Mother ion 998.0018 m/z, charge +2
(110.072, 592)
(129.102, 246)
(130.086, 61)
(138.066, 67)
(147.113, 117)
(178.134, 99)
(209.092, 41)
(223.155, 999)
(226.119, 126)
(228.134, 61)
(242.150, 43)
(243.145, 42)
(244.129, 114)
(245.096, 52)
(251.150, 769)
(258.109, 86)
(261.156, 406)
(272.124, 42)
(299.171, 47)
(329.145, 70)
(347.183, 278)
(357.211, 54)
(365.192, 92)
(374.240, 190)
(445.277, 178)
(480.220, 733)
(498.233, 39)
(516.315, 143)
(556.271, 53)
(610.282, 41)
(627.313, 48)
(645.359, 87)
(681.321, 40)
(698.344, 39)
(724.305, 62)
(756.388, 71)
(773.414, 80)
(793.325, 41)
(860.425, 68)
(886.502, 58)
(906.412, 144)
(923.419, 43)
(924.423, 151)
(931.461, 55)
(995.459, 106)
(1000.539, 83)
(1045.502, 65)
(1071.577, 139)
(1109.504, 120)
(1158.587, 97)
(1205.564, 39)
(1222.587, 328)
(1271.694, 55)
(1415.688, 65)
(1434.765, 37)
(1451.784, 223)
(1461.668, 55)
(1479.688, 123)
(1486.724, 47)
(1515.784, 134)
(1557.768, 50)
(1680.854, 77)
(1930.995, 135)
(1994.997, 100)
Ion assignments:
* 147.113 = y1 +K
* 261.156 = y2 +N
* 374.240 = y3 +L
* 445.277 = y4 +A
* 516.315 = y5 +A
* 645.359 = y6 +E
* 773.414 = y7 +Q
* 886.502 = y8 +L
* 1000.539 = y9 +N
* 1071.577 = y10 +A
* 1271.694 = y12 +SI
* 1515.784 = y14 +PM[+15.9949]
* 251.150 = b2 +HI
* 365.192 = b3 +N
* 480.220 = b4 +D
* 724.305 = b6 +PM[+15.9949]
* 924.423 = b8 +SI
* 995.459 = b9 +A
* 498.233 = b9^2
* 1109.504 = b10 +N
* 1222.587 = b11 +L
* 1479.688 = b13 +QE
* 129.102 = y1-H2O
* 130.086 = y1-NH3
* 243.145 = y2-H2O
* 244.129 = y2-NH3
* 357.211 = y3-NH3
* 756.388 = y7-NH3
* 1451.784 = y14-CH4SO
* 1680.854 = y16-CH4SO
* 347.183 = b3-H2O
* 793.325 = b7-H2O
* 860.425 = b8-CH4SO
* 906.412 = b8-H2O
* 931.461 = b9-CH4SO
* 1045.502 = b10-CH4SO
* 1158.587 = b11-CH4SO
* 1205.564 = b11-NH3
* 1415.688 = b13-CH4SO
* 1461.668 = b13-H2O
* 1486.724 = b14-CH4SO
* 1557.768 = b15-CH4SO
* 223.155 = a2
* 1994.997 = p
* 228.134 = internal-IN
* 242.150 = internal-LQ
* 245.096 = internal-PM[+15.9949]
* 258.109 = internal-QE
* 272.124 = internal-EAA
* 299.171 = internal-IAN
* 329.145 = internal-QEA
* 110.072 = imm H
Best candidate: HINDPM[+15.9949]SIANLQEAALNK
P(correct): 0.99
Modified residues: oxidation on M6
Calculated mass: 1993.9891 Da
Explained intensity: 91%
Backbone bonds with an ion: 14 of 17
Order not shown by the fragments: H1-I2, P5-M6, S7-I8

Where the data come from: Species in the dataset: Spodoptera frugiperda and Trichoplusia ni. The sample: strain: Sf21; material: cells; extract: tryptic peptides, high pH reversed-phase prefractionated; method: MaxQuant Andromeda peak list, HCD FTMS. Proteolysis was carried out with trypsin. Fragment peaks have been charge-reduced to 1+ wherever their charge could be determined.